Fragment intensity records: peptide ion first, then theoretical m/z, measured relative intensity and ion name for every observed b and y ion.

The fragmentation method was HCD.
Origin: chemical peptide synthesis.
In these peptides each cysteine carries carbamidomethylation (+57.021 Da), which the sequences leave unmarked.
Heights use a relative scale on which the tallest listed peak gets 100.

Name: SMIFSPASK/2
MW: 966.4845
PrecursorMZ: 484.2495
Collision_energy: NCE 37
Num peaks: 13
147.113 5 y1
201.621 1 y4++
219.080 47 b2
234.145 38 y2
245.137 2 y5++
305.182 11 y3
332.164 4 b3
402.235 100 y4
479.232 1 b4
489.267 40 y5
636.335 34 y6
749.419 16 y7
880.460 1 y8

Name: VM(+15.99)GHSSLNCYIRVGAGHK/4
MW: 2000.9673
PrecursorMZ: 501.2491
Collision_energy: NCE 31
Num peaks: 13
147.113 50 y1
247.111 12 b2
308.131 15 b6++
419.256 28 y8++
441.191 14 b4
469.252 15 y5
492.258 55 y13+++
580.803 71 y10++
585.962 24 y16+++
634.974 100 y17+++
637.825 93 y11++
694.367 33 y12++
781.399 21 y14++

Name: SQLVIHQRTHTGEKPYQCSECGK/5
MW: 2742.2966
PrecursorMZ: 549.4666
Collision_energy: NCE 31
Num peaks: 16
147.113 11 y1
204.134 14 y2
216.098 100 b2
329.182 13 b3
364.165 22 y3
370.639 4 y6++
493.208 12 y4
564.726 12 y9++
646.625 10 y16+++
689.311 34 y17+++
721.806 9 y12++
734.997 71 y18+++
740.270 27 y6
772.692 62 y19+++
805.715 11 y20+++
1128.445 13 y9

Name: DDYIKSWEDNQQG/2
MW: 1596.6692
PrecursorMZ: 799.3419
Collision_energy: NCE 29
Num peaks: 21
204.098 36 y2
231.061 20 b2
332.156 8 y3
394.124 100 b3
446.199 4 y4
507.209 28 b4
561.226 3 y5
633.767 5 b10++
635.304 4 b5
690.269 2 y6
697.797 19 b11++
722.336 15 b6
761.826 9 b12++
908.415 8 b7
963.380 3 y8
1037.457 14 b8
1091.475 14 y9
1152.484 14 b9
1204.559 3 y10
1266.527 7 b10
1394.586 6 b11

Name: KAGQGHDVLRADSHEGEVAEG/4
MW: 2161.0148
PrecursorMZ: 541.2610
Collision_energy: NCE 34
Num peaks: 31
200.139 2 b2
205.082 4 y2
257.161 1 b3
276.119 2 y3
290.154 1 b6++
347.667 1 b7++
397.201 1 b8++
416.886 1 b12+++
442.241 1 b5
457.216 1 y13+++
490.239 1 y14+++
491.583 5 b14+++
504.230 1 y5
531.794 1 b10++
534.597 11 b15+++
553.605 20 b16+++
596.619 100 b17+++
624.826 6 b12++
629.642 20 b18+++
653.321 8 b19+++
668.342 2 b13++
694.327 2 b7
696.335 1 b20+++
736.871 6 b14++
793.395 1 b8
801.393 2 b15++
829.903 2 b16++
894.425 7 b17++
943.959 1 b18++
979.477 1 b19++
1017.467 1 y20++

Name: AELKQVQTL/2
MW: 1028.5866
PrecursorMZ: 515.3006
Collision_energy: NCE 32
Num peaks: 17
132.102 42 y1
201.087 84 b2
233.150 100 y2
285.666 1 b5++
314.171 11 b3
335.200 5 b6++
361.208 5 y3
399.229 4 b7++
442.266 15 b4
449.753 6 b8++
570.325 50 b5
588.335 2 y5
669.393 60 b6
716.430 15 y6
797.452 31 b7
829.514 18 y7
898.499 5 b8